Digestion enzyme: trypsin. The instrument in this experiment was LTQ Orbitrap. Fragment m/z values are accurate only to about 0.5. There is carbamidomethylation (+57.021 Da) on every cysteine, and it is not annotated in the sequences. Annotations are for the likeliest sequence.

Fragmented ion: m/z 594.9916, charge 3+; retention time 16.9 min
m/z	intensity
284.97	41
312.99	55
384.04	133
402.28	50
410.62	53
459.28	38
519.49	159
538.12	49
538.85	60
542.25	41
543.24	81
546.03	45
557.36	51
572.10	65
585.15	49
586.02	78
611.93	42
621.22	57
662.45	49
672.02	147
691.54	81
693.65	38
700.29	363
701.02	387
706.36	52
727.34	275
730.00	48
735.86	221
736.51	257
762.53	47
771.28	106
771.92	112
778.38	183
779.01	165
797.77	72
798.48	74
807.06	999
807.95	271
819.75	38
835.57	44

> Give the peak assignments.
y(4) at 459.28; y(5) +I at 572.10; y(11)^2 at 621.22; y(12)^2 +T at 672.02; y(13)^2 +G at 700.29; y(14)^2 +A at 735.86; y(15)^2 +A at 771.28; y(16)^2 +A at 807.06; b(4) at 312.99; b(5) +A at 384.04; b(7) +GT at 542.25; y(14)-NH3^2 or y(14)-H2O^2 at 727.34

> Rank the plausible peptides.
AVAAAGTDDPDKVIAQLK
Posterior probability: 0.99
Also possible: -

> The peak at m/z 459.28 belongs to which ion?
The peak at m/z 459.28 is assigned to y(4), which represents the last 4 residues (AQLK), charge 1+.

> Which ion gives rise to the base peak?
m/z 807.06 = y(16)^2; the last 16 residues (AAAGTDDPDKVIAQLK), charge 2+.

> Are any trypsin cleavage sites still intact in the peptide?
Number missed: 1, directly after K12.